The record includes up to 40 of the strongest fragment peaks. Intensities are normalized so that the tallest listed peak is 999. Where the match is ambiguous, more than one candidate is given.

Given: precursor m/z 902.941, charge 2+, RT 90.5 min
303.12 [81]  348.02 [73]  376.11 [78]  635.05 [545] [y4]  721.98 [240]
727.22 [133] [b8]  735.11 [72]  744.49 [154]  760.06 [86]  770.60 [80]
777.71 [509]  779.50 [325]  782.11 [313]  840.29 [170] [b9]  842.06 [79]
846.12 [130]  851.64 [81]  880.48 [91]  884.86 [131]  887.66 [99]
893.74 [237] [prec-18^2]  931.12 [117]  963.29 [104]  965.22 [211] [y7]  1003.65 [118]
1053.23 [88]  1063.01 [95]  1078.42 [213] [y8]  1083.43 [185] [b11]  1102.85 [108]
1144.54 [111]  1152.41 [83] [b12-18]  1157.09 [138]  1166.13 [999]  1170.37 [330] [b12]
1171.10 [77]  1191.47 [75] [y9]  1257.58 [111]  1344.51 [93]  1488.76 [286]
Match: ALESAAALLNESPYC[Nethylmaleimide]K (probable, 90%)
Mods: N-ethylmaleimide on C15
Bonds covered: 5 of 15
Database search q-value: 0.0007
Precursor neutral mass: 1803.867 Da
Residues whose order the peaks leave open: A1-A7, N10-E11, P13-K16

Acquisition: Proteins were digested with trypsin. The mass spectrometer used was Orbitrap Fusion Lumos, with CID as the fragmentation method. Low-resolution MS/MS; allow 0.5 m/z on fragment masses.